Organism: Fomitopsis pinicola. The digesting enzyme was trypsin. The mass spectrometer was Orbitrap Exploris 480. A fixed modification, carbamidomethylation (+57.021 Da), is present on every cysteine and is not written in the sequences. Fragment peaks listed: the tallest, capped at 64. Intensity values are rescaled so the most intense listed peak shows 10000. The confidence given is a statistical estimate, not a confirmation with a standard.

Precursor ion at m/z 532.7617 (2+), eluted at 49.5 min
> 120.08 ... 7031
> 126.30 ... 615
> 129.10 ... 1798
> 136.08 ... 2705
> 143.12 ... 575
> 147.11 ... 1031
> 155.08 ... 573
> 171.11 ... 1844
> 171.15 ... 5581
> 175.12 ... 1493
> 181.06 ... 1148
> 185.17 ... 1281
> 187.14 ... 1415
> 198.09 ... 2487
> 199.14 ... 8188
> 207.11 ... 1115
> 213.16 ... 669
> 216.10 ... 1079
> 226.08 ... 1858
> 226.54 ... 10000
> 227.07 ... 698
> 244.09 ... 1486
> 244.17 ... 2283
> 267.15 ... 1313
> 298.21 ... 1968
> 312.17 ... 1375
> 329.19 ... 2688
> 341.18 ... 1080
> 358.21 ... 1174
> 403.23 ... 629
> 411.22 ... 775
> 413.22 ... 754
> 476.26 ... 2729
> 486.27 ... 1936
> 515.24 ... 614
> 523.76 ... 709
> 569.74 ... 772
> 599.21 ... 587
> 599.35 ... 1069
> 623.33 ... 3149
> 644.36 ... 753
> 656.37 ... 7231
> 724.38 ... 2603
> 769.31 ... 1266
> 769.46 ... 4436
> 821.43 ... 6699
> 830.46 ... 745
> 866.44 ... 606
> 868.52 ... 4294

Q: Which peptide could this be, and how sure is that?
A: QDPTFFPGR
Estimated probability: 99%
Lower-ranked matches: -

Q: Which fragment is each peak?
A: 175.12 -> y1; 329.19 -> y3; 476.26 -> y4; 623.33 -> y5; 312.17 -> y5 2+; 724.38 -> y6; 821.43 -> y7; 411.22 -> y7 2+; 244.09 -> b2; 226.08 -> b2-H2O; 227.07 -> b2-NH3; 216.10 -> a2; 523.76 -> parent-H2O 2+; 120.08 -> immonium F

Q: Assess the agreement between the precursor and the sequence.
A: m/z (calc) = 532.7616; error = +0.1 ppm.

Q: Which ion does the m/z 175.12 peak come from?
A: m/z 175.12 is y1: the last residue (R), charge 1+.